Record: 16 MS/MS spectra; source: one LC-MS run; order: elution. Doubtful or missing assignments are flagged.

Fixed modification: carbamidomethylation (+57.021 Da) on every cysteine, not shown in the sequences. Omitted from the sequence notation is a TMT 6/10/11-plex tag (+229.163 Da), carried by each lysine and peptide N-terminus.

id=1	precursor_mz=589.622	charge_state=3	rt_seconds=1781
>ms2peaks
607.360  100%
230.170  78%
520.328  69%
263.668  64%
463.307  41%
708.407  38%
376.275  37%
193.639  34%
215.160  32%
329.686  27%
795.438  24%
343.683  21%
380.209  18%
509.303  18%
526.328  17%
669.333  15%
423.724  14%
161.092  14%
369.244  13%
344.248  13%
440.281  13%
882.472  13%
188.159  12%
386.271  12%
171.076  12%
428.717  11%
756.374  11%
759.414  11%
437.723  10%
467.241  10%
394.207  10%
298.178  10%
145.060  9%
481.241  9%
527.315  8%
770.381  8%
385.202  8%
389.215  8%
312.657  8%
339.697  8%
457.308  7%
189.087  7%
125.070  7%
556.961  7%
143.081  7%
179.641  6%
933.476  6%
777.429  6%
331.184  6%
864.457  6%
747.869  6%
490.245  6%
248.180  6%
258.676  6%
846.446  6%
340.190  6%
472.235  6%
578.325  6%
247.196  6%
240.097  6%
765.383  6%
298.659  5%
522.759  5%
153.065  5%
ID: RAS[+79.9663]CTSSTSGSK
How sure: 0.99
Chemical formula: C61[13C]8H122N19[15N]2O28PS
Fragment annotation:
376.275: y1
463.307: y2
520.328: y3
607.360: y4
708.407: y5
795.438: y6
882.472: y7
386.271: b1
193.639: b1^2+
457.308: b2
312.657: b3^2+
777.429: y6-18
389.215: y6-18^2+
864.457: y7-18
440.281: b2-17
526.328: b3-98
263.668: b3-98^2+
343.683: b4-98^2+
394.207: b5-98^2+
437.723: b6-98^2+
481.241: b7-98^2+
556.961: precursor-98^3+
145.060: internal SG
161.092: internal TS-28
171.076: internal TS-18
189.087: internal TS
230.170: whole tag

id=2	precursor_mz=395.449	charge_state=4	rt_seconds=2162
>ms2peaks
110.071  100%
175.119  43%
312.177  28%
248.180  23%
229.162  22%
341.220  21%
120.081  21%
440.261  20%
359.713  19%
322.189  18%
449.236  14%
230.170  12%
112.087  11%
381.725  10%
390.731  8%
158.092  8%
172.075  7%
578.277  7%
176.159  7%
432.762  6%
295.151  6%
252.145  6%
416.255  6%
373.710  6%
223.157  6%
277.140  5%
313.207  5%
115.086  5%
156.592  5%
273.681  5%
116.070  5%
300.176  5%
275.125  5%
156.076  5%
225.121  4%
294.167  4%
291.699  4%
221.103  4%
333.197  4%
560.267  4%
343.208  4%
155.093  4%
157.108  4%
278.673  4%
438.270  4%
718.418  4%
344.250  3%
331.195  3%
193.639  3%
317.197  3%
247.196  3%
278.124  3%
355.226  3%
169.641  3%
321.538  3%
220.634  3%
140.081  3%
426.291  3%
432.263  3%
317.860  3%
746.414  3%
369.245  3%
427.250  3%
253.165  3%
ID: RS[+79.9663]TSFIEHHR
How sure: 0.45
Also possible: RST[+79.9663]SFIEHHR (prob. 0.35); RSTS[+79.9663]FIEHHR (prob. 0.15)
Localization is not certain.
Fragment annotation for the leading candidate:
175.119: y1
312.177: y2
156.592: y2^2+
449.236: y3
225.121: y3^2+
578.277: y4
193.639: b1^2+
277.140: b2^2+
157.108: y1-18
158.092: y1-17
294.167: y2-18
295.151: y2-17
560.267: y4-18
278.673: b3-98^2+
322.189: b4-98^2+
275.125: internal HH
110.071: immonium H
112.087: immonium R-17
120.081: immonium F
230.170: whole tag

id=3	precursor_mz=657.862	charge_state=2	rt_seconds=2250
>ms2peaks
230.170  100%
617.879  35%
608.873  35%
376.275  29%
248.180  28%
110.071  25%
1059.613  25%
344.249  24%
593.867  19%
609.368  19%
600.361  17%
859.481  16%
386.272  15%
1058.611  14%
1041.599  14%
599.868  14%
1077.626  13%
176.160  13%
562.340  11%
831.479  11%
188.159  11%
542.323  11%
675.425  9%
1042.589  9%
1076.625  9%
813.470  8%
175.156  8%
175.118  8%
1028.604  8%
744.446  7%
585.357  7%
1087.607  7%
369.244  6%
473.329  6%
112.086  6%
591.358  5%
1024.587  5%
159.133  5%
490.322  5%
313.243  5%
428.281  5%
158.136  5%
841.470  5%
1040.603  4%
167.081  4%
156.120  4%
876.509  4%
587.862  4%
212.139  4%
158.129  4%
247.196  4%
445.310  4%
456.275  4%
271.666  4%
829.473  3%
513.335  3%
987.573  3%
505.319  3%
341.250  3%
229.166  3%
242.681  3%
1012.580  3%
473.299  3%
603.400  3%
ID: RSS[+79.9663]LGEK
How sure: 0.99
Chemical formula: C47[13C]8H98N13[15N]2O19P
Fragment annotation:
376.275: y1
505.319: y2
562.340: y3
675.425: y4
386.272: b1
473.299: b2
744.446: y5-98
831.479: y6-98
456.275: b2-17
542.323: b3-98
841.470: b6-98
445.310: a2
608.873: precursor-98^2+
112.086: immonium R-17
230.170: whole tag

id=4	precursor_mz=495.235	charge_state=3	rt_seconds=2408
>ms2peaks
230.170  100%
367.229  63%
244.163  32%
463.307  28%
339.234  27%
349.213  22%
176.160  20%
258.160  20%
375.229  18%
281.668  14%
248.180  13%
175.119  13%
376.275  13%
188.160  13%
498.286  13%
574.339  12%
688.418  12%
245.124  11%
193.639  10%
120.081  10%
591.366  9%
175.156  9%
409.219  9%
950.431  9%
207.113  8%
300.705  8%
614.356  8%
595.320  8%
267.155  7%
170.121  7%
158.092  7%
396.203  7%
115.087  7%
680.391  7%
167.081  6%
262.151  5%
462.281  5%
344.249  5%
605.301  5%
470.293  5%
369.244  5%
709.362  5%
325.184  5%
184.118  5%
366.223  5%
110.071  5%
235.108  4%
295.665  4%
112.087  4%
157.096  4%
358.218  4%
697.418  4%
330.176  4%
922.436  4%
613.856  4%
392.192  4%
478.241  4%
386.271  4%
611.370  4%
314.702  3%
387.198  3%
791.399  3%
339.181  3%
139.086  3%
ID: HPS[+79.9663]GSNVSFSR
How sure: 0.98
Chemical formula: C57[13C]4H96N18[15N]O22P
Fragment annotation:
175.119: y1
262.151: y2
409.219: y3
595.320: y5
709.362: y6
367.229: b1
184.118: b1^2+
158.092: y1-17
245.124: y2-17
392.192: y3-17
478.241: y4-18
922.436: y9-98
267.155: b3-98^2+
295.665: b4-98^2+
339.181: b5-98^2+
791.399: b6-98
396.203: b6-98^2+
339.234: a1
110.071: immonium H
112.087: immonium R-17
120.081: immonium F
230.170: whole tag

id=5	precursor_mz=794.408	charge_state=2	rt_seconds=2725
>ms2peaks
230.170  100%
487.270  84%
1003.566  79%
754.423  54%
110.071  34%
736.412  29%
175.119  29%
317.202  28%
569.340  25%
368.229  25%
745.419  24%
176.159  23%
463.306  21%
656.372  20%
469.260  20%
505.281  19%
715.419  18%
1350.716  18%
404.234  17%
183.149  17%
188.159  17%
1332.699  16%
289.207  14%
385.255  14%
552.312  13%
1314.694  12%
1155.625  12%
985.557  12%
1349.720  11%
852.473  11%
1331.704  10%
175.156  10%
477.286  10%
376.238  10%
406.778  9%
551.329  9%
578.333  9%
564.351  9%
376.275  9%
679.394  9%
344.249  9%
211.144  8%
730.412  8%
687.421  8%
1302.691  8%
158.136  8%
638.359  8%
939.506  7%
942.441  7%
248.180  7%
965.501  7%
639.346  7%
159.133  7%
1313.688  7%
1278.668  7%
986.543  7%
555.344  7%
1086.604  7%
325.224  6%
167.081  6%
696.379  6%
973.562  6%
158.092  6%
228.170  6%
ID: SSTPLHS[+79.9663]PSPIR
How sure: 0.70
Also possible: SSTPLHSPS[+79.9663]PIR (prob. 0.25)
Localization is not certain.
Fragment annotation for the leading candidate:
175.119: y1
385.255: y3
569.340: y5
317.202: b1
404.234: b2
505.281: b3
715.419: b5
852.473: b6
158.092: y1-17
368.229: y3-17
551.329: y5-18
552.312: y5-17
638.359: y6-98
985.557: y9-98
1086.604: y10-98
487.270: b3-18
289.207: a1
376.238: a2
477.286: a3
687.421: a5
745.419: precursor-98^2+
110.071: immonium H
230.170: whole tag

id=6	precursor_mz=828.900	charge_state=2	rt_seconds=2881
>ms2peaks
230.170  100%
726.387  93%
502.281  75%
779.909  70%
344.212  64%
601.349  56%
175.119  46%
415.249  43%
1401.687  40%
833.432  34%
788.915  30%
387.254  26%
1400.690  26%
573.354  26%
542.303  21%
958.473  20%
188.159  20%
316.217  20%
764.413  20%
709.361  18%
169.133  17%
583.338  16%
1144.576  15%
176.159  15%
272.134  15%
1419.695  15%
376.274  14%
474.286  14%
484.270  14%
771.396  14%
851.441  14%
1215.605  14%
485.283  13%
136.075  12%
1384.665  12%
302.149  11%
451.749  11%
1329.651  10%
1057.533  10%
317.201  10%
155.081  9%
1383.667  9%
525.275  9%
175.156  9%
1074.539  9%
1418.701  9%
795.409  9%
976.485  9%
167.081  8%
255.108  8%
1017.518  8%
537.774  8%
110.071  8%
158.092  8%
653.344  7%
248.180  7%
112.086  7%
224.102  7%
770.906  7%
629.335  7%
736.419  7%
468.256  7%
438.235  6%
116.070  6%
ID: NASVYS[+79.9663]PSGPVNR
How sure: 0.99
Chemical formula: C65[13C]4H111N19[15N]O25P
Fragment annotation:
175.119: y1
485.283: y4
542.303: y5
629.335: y6
726.387: y7
344.212: b1
415.249: b2
502.281: b3
601.349: b4
764.413: b5
158.092: y1-17
272.134: y2-17
468.256: y4-17
525.275: y5-17
709.361: y7-17
795.409: y8-98
958.473: y9-98
1057.533: y10-98
1144.576: y11-98
1215.605: y12-98
484.270: b3-18
583.338: b4-18
833.432: b6-98
1017.518: b8-98
1074.539: b9-98
316.217: a1
387.254: a2
474.286: a3
573.354: a4
736.419: a5
779.909: precursor-98^2+
155.081: internal GP
438.235: internal PSGPV
112.086: immonium R-17
136.075: immonium Y
230.170: whole tag

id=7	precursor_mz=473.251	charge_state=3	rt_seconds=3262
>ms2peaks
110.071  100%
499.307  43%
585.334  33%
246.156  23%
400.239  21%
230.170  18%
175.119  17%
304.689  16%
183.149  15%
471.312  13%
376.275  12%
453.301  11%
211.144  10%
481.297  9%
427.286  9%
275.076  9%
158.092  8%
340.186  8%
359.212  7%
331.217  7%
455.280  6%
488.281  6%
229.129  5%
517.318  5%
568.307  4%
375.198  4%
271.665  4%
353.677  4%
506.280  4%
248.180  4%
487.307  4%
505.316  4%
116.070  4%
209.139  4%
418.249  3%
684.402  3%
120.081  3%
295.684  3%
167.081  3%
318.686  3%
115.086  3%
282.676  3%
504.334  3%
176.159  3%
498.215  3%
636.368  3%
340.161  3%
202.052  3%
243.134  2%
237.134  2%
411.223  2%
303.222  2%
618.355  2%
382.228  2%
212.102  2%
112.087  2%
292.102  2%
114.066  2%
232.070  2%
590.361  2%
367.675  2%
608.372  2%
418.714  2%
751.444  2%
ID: TS[+79.9663]VHVPLEAR
How sure: 0.98
Chemical formula: C56[13C]4H102N16[15N]O20P
Fragment annotation:
175.119: y1
246.156: y2
375.198: y3
488.281: y4
585.334: y5
684.402: y6
331.217: b1
498.215: b2
367.675: b4^2+
158.092: y1-17
229.129: y2-17
568.307: y5-17
400.239: b2-98
499.307: b3-98
636.368: b4-98
318.686: b4-98^2+
303.222: a1
183.149: internal PL-28
209.139: internal VH-28
211.144: internal PL
237.134: internal VH
243.134: internal LE
340.186: internal PLE
411.223: internal PLEA
110.071: immonium H
112.087: immonium R-17
230.170: whole tag

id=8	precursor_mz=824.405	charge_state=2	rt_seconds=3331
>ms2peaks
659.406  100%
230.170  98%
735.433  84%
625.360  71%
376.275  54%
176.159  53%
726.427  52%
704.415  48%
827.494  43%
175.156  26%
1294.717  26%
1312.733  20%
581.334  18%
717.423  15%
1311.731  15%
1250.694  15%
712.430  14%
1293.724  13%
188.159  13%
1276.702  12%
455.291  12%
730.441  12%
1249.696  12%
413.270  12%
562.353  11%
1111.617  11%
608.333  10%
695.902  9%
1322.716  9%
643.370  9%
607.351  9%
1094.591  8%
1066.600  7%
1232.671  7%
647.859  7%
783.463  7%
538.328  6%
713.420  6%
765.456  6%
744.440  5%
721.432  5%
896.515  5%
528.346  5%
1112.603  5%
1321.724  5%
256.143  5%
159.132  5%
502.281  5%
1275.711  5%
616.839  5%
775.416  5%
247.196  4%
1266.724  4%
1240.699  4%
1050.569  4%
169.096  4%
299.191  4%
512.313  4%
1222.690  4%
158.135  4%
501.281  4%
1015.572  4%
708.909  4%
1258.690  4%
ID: S[+79.9663]RTS[+79.9663]PAPWK
How sure: 0.85
Also possible: S[+79.9663]RT[+79.9663]SPAPWK (prob. 0.10); SRT[+79.9663]S[+79.9663]PAPWK (prob. 0.05)
Localization is not certain.
Chemical formula: C62[13C]8H114N16[15N]2O23P2
Fragment annotation for the leading candidate:
376.275: y1
562.353: y2
659.406: y3
730.441: y4
827.494: y5
712.430: y4-18
713.420: y4-17
896.515: y6-98
455.291: b2-98
775.416: precursor-98^2+
230.170: whole tag

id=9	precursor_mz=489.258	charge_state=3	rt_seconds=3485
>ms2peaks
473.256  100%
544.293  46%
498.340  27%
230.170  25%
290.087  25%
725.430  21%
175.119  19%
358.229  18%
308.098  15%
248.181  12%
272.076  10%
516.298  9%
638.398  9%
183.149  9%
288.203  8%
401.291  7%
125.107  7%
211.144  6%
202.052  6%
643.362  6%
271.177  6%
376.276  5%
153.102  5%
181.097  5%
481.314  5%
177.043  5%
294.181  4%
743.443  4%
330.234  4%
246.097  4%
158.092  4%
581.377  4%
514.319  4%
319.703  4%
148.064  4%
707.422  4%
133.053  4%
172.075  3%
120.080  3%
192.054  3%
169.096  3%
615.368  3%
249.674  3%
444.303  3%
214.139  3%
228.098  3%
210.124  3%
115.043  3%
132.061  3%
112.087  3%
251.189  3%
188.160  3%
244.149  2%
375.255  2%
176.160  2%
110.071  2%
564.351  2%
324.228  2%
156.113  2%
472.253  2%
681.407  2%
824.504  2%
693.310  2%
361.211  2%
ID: QDAVSGT[+79.9663]PLLR
How sure: 0.98
Chemical formula: C57[13C]4H106N16[15N]O22P
Fragment annotation:
175.119: y1
288.203: y2
401.291: y3
498.340: y4
249.674: y4^2+
358.229: b1
473.256: b2
544.293: b3
643.362: b4
158.092: y1-17
271.177: y2-17
481.314: y4-17
581.377: y5-98
638.398: y6-98
319.703: y6-98^2+
725.430: y7-98
824.504: y8-98
330.234: a1
516.298: a3
615.368: a4
183.149: internal PL-28
211.144: internal PL
324.228: internal PLL
112.087: immonium R-17
230.170: whole tag

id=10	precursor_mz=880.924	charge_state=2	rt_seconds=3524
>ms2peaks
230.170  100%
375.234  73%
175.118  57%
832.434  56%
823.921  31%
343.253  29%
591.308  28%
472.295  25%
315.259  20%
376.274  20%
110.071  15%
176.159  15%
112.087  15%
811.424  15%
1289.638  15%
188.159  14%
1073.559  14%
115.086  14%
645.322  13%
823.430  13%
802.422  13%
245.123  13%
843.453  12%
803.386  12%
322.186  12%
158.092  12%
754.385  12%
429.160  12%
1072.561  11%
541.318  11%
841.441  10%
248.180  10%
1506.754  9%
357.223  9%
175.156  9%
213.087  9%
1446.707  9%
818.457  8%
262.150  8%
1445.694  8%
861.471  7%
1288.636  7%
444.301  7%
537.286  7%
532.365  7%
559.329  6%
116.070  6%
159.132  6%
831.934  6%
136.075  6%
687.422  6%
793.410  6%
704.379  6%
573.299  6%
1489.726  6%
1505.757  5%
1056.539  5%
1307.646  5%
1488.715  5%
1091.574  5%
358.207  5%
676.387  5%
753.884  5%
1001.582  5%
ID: LES[+79.9663]YRPDTDLSR
How sure: 0.98
Chemical formula: C69[13C]4H119N19[15N]O28P
Fragment annotation:
175.118: y1
262.150: y2
375.234: y3
591.308: y5
803.386: y7
343.253: b1
472.295: b2
158.092: y1-17
245.123: y2-17
357.223: y3-18
358.207: y3-17
573.299: y5-18
541.318: b3-98
704.379: b4-98
1072.561: b7-98
1288.636: b9-98
315.259: a1
444.301: a2
831.934: precursor-98^2+
429.160: internal PDTD
112.087: immonium R-17
136.075: immonium Y
230.170: whole tag
1073.559: b7-98 isotope

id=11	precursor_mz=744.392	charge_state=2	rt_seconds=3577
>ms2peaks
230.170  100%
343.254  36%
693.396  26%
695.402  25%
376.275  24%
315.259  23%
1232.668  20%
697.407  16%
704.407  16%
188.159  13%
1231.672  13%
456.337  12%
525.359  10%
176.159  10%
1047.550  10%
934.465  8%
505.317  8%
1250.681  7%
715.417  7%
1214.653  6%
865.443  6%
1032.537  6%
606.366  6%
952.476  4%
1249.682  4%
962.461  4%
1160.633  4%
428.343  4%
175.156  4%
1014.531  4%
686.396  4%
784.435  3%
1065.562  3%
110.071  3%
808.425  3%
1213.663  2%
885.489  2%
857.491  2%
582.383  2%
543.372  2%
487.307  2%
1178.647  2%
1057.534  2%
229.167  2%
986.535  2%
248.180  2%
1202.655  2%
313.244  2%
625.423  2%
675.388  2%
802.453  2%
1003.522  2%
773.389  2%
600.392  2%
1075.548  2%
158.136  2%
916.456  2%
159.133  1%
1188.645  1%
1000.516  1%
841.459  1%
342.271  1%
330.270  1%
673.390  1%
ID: LLS[+79.9663]GDSTEK
How sure: 0.99
Chemical formula: C55[13C]8H109N12[15N]2O24P
Fragment annotation:
376.275: y1
505.317: y2
606.366: y3
693.396: y4
808.425: y5
865.443: y6
343.254: b1
456.337: b2
487.307: y2-18
675.388: y4-18
934.465: y7-98
1047.550: y8-98
525.359: b3-98
582.383: b4-98
697.407: b5-98
784.435: b6-98
885.489: b7-98
1014.531: b8-98
315.259: a1
428.343: a2
695.402: precursor-98^2+
230.170: whole tag

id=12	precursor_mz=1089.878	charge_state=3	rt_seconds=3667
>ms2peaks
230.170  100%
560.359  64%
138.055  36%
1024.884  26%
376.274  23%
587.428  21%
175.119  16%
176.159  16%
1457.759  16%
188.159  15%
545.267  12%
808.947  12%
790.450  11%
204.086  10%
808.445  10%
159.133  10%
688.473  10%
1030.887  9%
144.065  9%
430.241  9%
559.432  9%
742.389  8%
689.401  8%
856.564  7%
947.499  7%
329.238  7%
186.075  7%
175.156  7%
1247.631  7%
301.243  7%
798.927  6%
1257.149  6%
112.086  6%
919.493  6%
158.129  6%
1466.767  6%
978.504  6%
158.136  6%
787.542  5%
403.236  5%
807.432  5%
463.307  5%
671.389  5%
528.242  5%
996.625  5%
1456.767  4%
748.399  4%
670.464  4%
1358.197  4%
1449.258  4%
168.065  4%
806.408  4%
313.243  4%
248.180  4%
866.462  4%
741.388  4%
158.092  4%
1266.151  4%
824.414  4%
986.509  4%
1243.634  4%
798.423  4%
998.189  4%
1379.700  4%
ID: KTVS[+79.9663]AS[+79.9663]ESEDRLVAEQETEPSK
How sure: 0.40
Also possible: KTVS[+79.9663]ASES[+79.9663]EDRLVAEQETEPSK (prob. 0.35); KTVSAS[+79.9663]ES[+79.9663]EDRLVAEQETEPSK (prob. 0.10)
Localization is not certain.
Fragment annotation for the leading candidate:
376.274: y1
463.307: y2
560.359: y3
689.401: y4
790.450: y5
919.493: y6
1247.631: y9
808.445: y12^2+
587.428: b1
688.473: b2
787.542: b3
671.389: y4-18
670.464: b2-18
856.564: b4-98
559.432: a1
112.086: immonium R-17
230.170: whole tag
808.947: y12^2+ isotope

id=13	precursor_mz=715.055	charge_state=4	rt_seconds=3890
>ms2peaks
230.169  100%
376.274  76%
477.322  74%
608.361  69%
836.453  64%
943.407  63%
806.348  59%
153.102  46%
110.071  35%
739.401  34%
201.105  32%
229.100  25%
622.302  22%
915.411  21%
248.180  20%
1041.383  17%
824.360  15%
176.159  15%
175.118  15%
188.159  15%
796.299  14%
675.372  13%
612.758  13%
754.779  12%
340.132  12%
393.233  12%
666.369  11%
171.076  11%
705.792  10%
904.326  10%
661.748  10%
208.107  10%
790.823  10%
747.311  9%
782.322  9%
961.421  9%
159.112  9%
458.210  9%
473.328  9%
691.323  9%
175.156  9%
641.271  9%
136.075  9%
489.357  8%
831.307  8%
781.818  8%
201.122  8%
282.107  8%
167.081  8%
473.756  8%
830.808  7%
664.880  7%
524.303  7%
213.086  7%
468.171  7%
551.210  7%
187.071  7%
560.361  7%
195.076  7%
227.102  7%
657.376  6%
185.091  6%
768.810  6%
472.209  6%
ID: YGGDS[+79.9663]DHPS[+79.9663]DGETSVQPMMTK
How sure: 0.95
Chemical formula: C107[13C]8H181N27[15N]2O47P2S2
Fragment annotation:
376.274: y1
477.322: y2
608.361: y3
739.401: y4
836.453: y5
393.233: b1
622.302: b4
904.326: b6
1041.383: b7
473.756: y6-18^2+
691.323: b5-98
806.348: b6-98
943.407: b7-98
472.209: b7-98^2+
661.748: b10-98^2+
754.779: b12-98^2+
187.071: internal GE
201.105: internal PM-28
229.100: internal PM
110.071: immonium H
136.075: immonium Y
230.169: whole tag

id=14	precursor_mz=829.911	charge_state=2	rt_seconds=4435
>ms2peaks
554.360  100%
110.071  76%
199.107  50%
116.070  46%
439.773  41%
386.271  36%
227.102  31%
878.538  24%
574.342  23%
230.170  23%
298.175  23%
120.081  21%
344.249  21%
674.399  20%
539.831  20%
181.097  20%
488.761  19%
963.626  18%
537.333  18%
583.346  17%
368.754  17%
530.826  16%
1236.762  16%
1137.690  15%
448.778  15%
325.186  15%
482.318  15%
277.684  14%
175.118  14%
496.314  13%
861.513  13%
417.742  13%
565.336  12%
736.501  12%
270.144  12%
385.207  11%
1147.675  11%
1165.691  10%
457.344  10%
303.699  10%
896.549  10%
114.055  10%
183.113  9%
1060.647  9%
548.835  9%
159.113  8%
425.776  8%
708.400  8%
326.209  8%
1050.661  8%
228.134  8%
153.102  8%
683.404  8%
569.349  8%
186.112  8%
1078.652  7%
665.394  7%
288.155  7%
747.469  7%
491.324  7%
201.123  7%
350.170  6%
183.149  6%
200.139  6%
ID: RVS[+79.9663]PLNLSSVT[+79.9663]P
How sure: 0.99
Chemical formula: C63[13C]4H118N17[15N]O26P2
Fragment annotation:
116.070: y1
386.271: b1
488.761: b6^2+
199.107: y2-98
298.175: y3-98
385.207: y4-98
554.360: b3-98
878.538: b6-98
439.773: b6-98^2+
496.314: b7-98^2+
1078.652: b8-98
539.831: b8-98^2+
1165.691: b9-98
583.346: b9-98^2+
457.344: a2
270.144: internal LSS-18
288.155: internal LSS
325.186: internal PLN
230.170: whole tag

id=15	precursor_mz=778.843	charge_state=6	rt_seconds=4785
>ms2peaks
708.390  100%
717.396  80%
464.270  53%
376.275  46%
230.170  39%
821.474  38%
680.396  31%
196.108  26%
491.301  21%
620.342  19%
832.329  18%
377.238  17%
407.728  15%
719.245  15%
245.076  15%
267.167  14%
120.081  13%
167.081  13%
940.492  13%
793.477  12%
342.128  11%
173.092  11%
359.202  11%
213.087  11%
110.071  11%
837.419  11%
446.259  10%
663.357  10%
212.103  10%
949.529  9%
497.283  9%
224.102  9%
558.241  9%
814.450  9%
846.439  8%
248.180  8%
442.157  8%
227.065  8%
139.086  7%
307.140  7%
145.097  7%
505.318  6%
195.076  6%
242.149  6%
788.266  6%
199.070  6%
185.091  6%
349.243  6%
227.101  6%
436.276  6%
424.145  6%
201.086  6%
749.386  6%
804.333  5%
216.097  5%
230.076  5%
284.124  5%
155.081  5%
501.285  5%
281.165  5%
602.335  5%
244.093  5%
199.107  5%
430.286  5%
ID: FSPFLQT[+79.9663]AEDNTQDEVAGAPADHHGPSDEEQGS[+79.9663]PPEDK
How sure: 0.55
Also possible: FSPFLQTAEDNTQDEVAGAPADHHGPS[+79.9663]DEEQGS[+79.9663]PPEDK (prob. 0.20); FSPFLQTAEDNT[+79.9663]QDEVAGAPADHHGPSDEEQGS[+79.9663]PPEDK (prob. 0.15)
Localization is not certain.
Fragment annotation for the leading candidate:
376.275: y1
491.301: y2
620.342: y3
717.396: y4
359.202: y4^2+
814.450: y5
407.728: y5^2+
377.238: b1
464.270: b2
708.390: b4
821.474: b5
949.529: b6
602.335: y3-18
940.492: y7-98
446.259: b2-18
349.243: a1
436.276: a2
680.396: a4
793.477: a5
155.081: internal GP
167.081: internal SP-18
173.092: internal AE-28
185.091: internal SP
199.107: internal PE-28
201.086: internal AE
216.097: internal NT
227.065: internal ED-18
227.101: internal PE
230.076: internal DN
242.149: internal LQ
244.093: internal QD
245.076: internal ED
284.124: internal PAD
342.128: internal PED
558.241: internal PADHH
110.071: immonium H
120.081: immonium F
230.170: whole tag

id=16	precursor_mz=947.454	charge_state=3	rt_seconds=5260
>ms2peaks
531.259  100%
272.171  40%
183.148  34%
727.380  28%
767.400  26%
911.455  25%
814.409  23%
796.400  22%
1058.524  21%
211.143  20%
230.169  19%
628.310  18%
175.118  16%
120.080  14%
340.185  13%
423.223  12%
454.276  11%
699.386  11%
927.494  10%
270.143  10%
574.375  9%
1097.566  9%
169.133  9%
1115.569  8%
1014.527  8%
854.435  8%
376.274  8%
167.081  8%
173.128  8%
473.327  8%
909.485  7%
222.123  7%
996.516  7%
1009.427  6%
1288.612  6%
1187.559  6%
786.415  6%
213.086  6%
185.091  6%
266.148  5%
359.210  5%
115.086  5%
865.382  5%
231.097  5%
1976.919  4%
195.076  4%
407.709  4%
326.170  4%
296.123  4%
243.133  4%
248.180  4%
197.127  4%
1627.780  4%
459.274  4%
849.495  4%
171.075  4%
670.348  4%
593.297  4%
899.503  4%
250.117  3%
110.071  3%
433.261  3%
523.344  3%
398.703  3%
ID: EGDPVSLSTPLETEFGSPSELS[+79.9663]PR
How sure: 0.98
Chemical formula: C117[13C]4H192N28[15N]O47P
Fragment annotation:
175.118: y1
272.171: y2
865.382: y7
1009.427: y9
359.210: b1
531.259: b3
628.310: b4
727.380: b5
814.409: b6
927.494: b7
1014.527: b8
1115.569: b9
454.276: y4-98
670.348: y6-98
767.400: y7-98
854.435: y8-98
911.455: y9-98
1058.524: y10-98
1187.559: y11-98
1288.612: y12-98
1627.780: y15-98
796.400: b6-18
909.485: b7-18
996.516: b8-18
1097.566: b9-18
699.386: a5
786.415: a6
899.503: a7
167.081: internal SP-18
169.133: internal PV-28
183.148: internal PL-28
185.091: internal SP
197.127: internal PV
211.143: internal PL
213.086: internal DP
231.097: internal ET
243.133: internal LE
340.185: internal PLE
120.080: immonium F
230.169: whole tag

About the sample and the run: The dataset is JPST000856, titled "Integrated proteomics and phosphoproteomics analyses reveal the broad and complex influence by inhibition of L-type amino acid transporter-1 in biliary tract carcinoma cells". Sample organism: Homo sapiens. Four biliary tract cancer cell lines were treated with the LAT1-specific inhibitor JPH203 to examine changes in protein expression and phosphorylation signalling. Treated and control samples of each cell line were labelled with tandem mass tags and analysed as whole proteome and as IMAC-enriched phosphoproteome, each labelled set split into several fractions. Recorded for this sample: strain: KKU-100; material: biliary tract cancer cells; extract: IMAC phosphopeptide enrichment. Digestion of the proteins employed trypsin. Analysis was carried out on Q Exactive.